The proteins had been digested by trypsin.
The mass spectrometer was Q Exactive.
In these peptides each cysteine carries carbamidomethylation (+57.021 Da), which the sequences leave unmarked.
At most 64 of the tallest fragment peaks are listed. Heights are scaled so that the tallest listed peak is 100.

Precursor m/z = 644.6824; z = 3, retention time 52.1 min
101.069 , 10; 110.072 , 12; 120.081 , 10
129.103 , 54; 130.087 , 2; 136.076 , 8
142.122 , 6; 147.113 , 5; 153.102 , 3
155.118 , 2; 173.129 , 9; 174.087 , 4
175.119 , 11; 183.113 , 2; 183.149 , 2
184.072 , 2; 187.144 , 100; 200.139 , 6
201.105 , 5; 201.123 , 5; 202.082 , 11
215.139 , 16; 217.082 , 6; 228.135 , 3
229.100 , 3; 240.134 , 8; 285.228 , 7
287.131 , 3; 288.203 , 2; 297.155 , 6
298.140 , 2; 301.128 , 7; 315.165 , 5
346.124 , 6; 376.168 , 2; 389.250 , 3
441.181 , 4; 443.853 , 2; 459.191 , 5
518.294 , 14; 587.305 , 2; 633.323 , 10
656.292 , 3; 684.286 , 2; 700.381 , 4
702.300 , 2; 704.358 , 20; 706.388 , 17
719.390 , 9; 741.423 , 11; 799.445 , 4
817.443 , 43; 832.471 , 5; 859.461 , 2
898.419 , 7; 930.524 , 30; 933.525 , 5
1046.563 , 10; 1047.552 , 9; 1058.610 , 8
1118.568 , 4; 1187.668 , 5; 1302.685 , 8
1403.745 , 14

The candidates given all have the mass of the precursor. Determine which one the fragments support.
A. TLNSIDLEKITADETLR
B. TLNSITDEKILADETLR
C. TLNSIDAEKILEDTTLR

B, that is, TLNSITDEKILADETLR.

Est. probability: 0.99
Peaks accounted for: 173.129 (internal SI-CO); 174.087 (internal NS-CO); 175.119 (y1); 183.113 (internal SI-H2O); 184.072 (internal NS-H2O); 187.144 (a2); 200.139 (internal LN-CO); 201.123 (internal SI); 202.082 (internal NS); 215.139 (b2); 217.082 (internal TD); 228.135 (internal LN); 288.203 (y2); 297.155 (internal LNS-H2O); 315.165 (internal LNS); 346.124 (internal TDE); 389.250 (y3); 518.294 (y4); 633.323 (y5); 704.358 (y6); 799.445 (y7-H2O); 817.443 (y7); 859.461 (y15^2); 930.524 (y8); 1058.610 (y9); 1187.668 (y10); 1302.685 (y11); 1403.745 (y12)